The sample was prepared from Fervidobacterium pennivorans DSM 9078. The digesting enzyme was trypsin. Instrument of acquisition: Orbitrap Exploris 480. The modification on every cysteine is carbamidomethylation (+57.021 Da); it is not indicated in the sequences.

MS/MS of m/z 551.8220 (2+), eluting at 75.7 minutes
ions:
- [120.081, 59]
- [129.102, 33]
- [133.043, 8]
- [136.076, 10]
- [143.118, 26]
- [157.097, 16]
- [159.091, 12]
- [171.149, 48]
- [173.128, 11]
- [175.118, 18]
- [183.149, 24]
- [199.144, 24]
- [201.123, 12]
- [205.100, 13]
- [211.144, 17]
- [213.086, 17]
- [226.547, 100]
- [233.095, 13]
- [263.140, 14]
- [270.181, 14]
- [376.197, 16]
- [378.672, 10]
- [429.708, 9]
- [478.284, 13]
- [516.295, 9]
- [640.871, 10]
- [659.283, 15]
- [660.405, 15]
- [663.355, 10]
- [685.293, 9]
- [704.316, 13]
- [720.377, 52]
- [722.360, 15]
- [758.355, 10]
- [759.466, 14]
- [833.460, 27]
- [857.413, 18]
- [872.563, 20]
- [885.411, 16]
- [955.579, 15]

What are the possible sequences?
VGIIGFGNIGR 99%

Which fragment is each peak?
120.081: imm F
129.102: a2
157.097: b2
175.118: y1
270.181: b3
663.355: y6
720.377: y7
833.460: y8